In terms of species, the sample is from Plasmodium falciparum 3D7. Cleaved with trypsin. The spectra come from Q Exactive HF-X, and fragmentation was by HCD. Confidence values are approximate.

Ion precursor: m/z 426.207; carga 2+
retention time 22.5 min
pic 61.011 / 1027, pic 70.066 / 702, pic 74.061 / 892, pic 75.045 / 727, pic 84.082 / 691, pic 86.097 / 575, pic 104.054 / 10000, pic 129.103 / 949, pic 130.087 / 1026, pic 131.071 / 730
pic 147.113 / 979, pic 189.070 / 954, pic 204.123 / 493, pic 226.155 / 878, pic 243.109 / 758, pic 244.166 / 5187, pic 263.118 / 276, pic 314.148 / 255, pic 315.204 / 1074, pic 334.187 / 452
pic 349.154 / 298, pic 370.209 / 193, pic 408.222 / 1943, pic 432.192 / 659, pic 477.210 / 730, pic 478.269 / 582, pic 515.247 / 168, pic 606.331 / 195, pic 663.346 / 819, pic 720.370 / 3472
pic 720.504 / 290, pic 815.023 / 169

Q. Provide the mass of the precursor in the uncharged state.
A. Subtract 1.00728 from the m/z and multiply the result by 2: 850.399 Da.

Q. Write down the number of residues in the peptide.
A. 8 residues.

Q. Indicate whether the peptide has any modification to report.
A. No, none.

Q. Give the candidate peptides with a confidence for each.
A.
1. MGGQYAPK | 99%

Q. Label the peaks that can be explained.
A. y1 = 147.113; y2 = 244.166; y3 = 315.204; y4 = 478.269; y5 = 606.331; y6 = 663.346; y7 = 720.370; b2 = 189.070; y1-H2O = 129.103; y1-NH3 = 130.087; y2-H2O = 226.155; int(GGQ) = 243.109; int(GQY) = 349.154; immonium P = 70.066; immonium K-NH3 = 84.082; immonium M = 104.054

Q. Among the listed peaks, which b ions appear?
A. b2.